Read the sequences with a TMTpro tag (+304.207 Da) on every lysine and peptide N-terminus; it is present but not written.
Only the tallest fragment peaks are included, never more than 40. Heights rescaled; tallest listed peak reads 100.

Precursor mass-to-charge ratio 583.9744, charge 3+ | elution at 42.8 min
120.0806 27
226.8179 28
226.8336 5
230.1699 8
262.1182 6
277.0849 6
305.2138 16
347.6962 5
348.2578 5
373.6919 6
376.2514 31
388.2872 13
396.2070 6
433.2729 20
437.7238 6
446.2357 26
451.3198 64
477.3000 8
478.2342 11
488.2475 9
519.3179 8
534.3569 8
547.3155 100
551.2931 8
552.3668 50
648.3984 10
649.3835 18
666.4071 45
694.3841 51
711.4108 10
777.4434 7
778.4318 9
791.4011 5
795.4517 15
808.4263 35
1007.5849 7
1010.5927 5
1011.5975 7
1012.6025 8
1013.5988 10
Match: AGNFNM(+15.99)ENTK, 99%
Mods: oxidation on M6 | Elemental formula: C62[13C]14H122N16[15N]4O24S | Theoretical neutral mass: 1748.9013 Da | Explained intensity: 74% | Cleavages seen: 9 of 9 | Protein match: Protein translocase subunit SecD (secD, Q6MKZ2) | Location: 226-235 | Neutral mass: 1748.901 Da | Order not shown by the fragments: none
Assigned peaks:
m/z 120.0806: F immonium
m/z 262.1182: int. NF
m/z 277.0849: int. M(+15.99)E
m/z 305.2138: intact tag
m/z 348.2578: a1
m/z 376.2514: b1
m/z 433.2729: b2
m/z 451.3198: y1
m/z 519.3179: a3
m/z 534.3569: y2-H2O
m/z 547.3155: b3
m/z 552.3668: y2
m/z 648.3984: y3-H2O
m/z 649.3835: y3-NH3
m/z 666.4071: y3
m/z 694.3841: b4
m/z 777.4434: y4-H2O
m/z 778.4318: y4-NH3
m/z 791.4011: b5-NH3
m/z 795.4517: y4
m/z 808.4263: b5

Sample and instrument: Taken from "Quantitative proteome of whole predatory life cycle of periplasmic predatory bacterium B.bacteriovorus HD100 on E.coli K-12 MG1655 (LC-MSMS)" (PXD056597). The sample material stems from Bdellovibrio bacteriovorus HD100. Digestion was done with trypsin. MS used: Orbitrap Fusion Lumos.